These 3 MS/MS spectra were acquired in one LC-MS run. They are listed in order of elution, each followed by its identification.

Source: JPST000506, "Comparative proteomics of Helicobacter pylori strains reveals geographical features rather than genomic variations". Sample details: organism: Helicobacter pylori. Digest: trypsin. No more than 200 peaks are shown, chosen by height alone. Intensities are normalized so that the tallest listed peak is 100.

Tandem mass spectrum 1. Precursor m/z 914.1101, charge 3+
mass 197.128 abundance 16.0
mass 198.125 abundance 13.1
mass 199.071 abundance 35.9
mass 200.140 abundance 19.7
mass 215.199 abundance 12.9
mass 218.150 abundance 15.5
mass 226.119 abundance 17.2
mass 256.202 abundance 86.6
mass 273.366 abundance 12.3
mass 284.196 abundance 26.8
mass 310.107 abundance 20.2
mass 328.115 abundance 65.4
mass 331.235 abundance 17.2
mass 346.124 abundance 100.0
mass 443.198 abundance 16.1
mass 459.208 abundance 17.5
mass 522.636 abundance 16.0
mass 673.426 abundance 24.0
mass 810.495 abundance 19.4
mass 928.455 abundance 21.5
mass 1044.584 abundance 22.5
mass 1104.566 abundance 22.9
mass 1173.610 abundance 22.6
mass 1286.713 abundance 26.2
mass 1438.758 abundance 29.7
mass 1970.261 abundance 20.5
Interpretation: ESEIFGSNSM[+15.9949]NELLEAYHTQILAK 0.90
Bond coverage: 9 of 23
Matched peaks: 346.124 (b3+), 328.115 (b3-H2O+), 199.071 (b2-H2O+), 1286.713 (y11+), 673.426 (y6+), 1173.610 (y10+), 1044.584 (y9+), 200.140 (y2-H2O+), 810.495 (y7+), 459.208 (b4+), 331.235 (y3+), 218.150 (y2+)

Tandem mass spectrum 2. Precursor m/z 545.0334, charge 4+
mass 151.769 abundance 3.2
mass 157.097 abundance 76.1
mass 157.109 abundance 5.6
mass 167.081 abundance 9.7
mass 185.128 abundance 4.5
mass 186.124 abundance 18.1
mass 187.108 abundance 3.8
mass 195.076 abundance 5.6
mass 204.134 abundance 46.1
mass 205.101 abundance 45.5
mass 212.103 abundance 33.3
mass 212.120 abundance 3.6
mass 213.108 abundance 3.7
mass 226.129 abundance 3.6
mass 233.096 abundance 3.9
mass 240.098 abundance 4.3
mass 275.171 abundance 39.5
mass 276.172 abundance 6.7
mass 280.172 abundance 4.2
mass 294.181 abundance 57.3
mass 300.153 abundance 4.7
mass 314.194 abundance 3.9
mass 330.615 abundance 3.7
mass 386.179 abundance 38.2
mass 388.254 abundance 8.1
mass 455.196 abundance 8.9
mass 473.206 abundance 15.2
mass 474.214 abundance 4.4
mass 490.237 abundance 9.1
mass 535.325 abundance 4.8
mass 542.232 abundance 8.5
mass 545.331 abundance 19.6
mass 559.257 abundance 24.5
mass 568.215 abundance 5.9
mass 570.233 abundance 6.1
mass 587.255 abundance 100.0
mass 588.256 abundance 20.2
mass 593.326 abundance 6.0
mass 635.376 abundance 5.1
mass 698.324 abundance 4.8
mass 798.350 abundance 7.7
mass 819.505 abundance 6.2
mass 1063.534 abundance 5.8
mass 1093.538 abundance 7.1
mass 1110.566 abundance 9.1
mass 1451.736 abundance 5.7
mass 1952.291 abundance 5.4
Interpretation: RNDSNPNIADRFELFIAGK 0.90
Bond coverage: 8 of 18
Matched peaks: 587.255 (b5+), 204.134 (y2+), 275.171 (y3+), 386.179 (b3+), 212.103 (int NP), 559.257 (a5+), 588.256 (b5+ isotope), 186.124 (y2-H2O+), 473.206 (b4+), 490.237 (int ADRF), 455.196 (b4-H2O+), 388.254 (y4+), 798.350 (b7+), 276.172 (y3+ isotope), 570.233 (b5-NH3+), 535.325 (y5+), 300.153 (int IAD), 185.128 (int IA), 474.214 (b4+ isotope), 187.108 (y2-NH3+), 213.108 (int NP isotope)

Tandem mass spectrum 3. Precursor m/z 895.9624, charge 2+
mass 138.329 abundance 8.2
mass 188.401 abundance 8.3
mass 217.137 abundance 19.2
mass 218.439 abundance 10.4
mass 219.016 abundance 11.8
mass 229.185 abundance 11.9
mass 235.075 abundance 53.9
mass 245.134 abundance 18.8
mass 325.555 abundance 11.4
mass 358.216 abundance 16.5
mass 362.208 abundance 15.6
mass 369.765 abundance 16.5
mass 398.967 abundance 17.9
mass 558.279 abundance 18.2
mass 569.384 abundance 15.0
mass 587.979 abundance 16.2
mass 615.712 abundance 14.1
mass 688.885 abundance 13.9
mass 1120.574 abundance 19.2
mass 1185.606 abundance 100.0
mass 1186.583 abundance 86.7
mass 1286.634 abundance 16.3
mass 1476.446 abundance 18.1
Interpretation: MLLFTPGPVAISEEMR 0.90
Bond coverage: 4 of 15
Matched peaks: 1185.606 (y11+), 217.137 (a2+), 245.134 (b2+), 358.216 (b3+), 1286.634 (y12+), 362.208 (int LFT)